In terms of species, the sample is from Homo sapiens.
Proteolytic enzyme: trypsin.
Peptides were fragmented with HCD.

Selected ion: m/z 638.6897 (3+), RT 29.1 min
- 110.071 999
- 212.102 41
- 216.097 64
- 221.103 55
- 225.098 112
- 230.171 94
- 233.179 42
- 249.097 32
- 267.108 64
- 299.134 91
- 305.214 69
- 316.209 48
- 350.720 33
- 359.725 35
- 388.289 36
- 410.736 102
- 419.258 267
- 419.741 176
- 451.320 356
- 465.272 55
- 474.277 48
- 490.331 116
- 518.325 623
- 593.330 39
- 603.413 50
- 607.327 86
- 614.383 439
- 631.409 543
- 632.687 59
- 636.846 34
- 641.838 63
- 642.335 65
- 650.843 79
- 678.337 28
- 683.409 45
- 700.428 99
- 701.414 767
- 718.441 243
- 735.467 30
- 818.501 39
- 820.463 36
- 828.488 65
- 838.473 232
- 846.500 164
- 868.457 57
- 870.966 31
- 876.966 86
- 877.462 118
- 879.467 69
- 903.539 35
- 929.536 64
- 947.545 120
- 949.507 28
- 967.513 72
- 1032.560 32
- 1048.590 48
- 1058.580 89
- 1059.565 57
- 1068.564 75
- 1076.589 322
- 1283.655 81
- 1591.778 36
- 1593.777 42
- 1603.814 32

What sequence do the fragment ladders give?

The precursor, m/z 638.6897 with charge state 3+, has neutral mass 1913.047 Da.

y series (read from the C-terminus; start 19.018, water plus a proton):
y1 451.320: +432.302 = K(+304.21)
y2 614.383: +163.063 = Y
y3 701.414: +87.031 = S
y4 838.473: +137.059 = H
y5 967.513: +129.040 = E
y6 1068.564: +101.051 = T
y8 1283.655: +215.091 = tentatively N + T, or Q + S, order unknown
Subtracting the last y ion from MH+: 630.40 = a gap, not read here

b series | from N-terminus | start H+ (1.007):
b1 419.258: +418.251 = N with the terminal +304.21
b2 518.325: +99.067 = V
b3 631.409: +113.084 = L/I
b4 718.441: +87.032 = S
b5 846.500: +128.059 = Q
b6 947.545: +101.045 = T
b7 1076.589: +129.044 = E

Sequence matched: [+304.2071]-NVISQTEHSYK[+304.2071] (theoretical mass 1913.050 Da). The ladders do not distinguish L from I.

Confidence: 99%
Fragment annotation:
m/z 451.320: y1
m/z 614.383: y2
m/z 701.414: y3
m/z 838.473: y4
m/z 419.741: y4^2+
m/z 967.513: y5
m/z 1068.564: y6
m/z 1283.655: y8
m/z 642.335: y8^2+
m/z 419.258: b1
m/z 518.325: b2
m/z 631.409: b3
m/z 718.441: b4
m/z 846.500: b5
m/z 947.545: b6
m/z 1076.589: b7
m/z 607.327: b8^2+
m/z 650.843: b9^2+
m/z 683.409: y3-18
m/z 820.463: y4-18
m/z 410.736: y4-18^2+
m/z 949.507: y5-18
m/z 700.428: b4-18
m/z 828.488: b5-18
m/z 929.536: b6-18
m/z 1058.580: b7-18
m/z 1059.565: b7-17
m/z 641.838: b9-18^2+
m/z 490.331: a2
m/z 603.413: a3
m/z 818.501: a5
m/z 1048.590: a7
m/z 632.687: parent-18^3+
m/z 216.097: internal SQ
m/z 225.098: internal HS
m/z 249.097: internal EH-18
m/z 267.108: internal EH
m/z 110.071: imm(H)
m/z 305.214: tag ion